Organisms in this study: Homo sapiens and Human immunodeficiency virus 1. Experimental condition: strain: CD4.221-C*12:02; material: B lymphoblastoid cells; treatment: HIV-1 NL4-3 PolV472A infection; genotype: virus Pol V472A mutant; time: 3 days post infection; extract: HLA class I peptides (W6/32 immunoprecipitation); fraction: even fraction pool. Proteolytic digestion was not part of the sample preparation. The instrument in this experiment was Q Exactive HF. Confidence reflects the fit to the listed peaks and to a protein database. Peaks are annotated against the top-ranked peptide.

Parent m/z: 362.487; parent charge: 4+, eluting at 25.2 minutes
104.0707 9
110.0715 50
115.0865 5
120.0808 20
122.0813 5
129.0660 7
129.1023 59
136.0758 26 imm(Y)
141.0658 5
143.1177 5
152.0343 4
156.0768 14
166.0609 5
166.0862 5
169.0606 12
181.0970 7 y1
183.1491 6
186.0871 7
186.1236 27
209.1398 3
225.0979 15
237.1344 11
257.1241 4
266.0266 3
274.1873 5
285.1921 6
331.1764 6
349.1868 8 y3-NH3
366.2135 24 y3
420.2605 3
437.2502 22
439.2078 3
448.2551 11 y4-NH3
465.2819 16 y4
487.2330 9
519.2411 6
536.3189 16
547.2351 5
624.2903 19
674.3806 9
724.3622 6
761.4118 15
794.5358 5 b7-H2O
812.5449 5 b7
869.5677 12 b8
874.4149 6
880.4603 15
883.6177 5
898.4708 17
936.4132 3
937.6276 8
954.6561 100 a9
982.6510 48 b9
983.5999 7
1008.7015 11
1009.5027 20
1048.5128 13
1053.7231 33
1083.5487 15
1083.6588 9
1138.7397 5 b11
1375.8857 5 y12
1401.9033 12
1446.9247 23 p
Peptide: AKRTKKVGIVGKY-[-0.9840] (confident, 99%)
Chemical formula: C66H119N21O15; Monoisotopic mass: 1445.9195 Da; Bond coverage: 7 of 12; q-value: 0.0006; Protein match: Large ribosomal subunit protein eL43 (RPL37A, P61513); Position in protein: 2-14; Organism: Homo sapiens; Measured neutral mass: 1445.919 Da; Order taken from the database: K2-V7